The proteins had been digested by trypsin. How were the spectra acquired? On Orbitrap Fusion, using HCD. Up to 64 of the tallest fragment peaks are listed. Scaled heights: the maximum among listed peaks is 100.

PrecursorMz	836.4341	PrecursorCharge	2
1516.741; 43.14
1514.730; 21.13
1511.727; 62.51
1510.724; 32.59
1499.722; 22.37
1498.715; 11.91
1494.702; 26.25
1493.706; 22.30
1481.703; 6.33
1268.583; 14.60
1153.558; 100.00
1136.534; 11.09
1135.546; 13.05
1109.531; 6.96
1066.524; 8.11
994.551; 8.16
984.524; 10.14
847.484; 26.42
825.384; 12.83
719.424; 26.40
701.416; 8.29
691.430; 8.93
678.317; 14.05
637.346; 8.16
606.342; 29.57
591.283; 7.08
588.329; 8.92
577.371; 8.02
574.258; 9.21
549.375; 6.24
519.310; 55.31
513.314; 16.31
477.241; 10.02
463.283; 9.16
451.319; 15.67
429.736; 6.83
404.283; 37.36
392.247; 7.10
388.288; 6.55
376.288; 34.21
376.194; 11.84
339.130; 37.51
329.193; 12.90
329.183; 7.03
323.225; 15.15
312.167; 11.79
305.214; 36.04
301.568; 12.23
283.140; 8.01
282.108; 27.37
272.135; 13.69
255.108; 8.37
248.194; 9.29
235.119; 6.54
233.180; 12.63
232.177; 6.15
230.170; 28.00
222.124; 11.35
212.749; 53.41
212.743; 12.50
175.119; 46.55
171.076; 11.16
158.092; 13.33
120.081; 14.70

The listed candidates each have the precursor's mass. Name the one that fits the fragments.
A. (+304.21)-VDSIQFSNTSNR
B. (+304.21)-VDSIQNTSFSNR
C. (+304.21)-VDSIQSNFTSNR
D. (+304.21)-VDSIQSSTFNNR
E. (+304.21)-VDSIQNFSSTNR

Option A.

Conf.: near certain
What each peak is: y1 (175.12), y3 (376.19), y4 (477.24), y5 (591.28), y6 (678.32), y7 (825.38), y9 (1066.52), y10 (1153.56), y11 (1268.58), b1 (404.28), b2 (519.31), b3 (606.34), b4 (719.42), b5 (847.48), b6 (994.55), y1-NH3 (158.09), y2-NH3 (272.14), y5-NH3 (574.26), y10-H2O (1135.55), y10-NH3 (1136.53), b3-H2O (588.33), b4-H2O (701.42), a1 (376.29), a4 (691.43), int(SIQ) (329.18), imm. F (120.08), whole tag (305.21)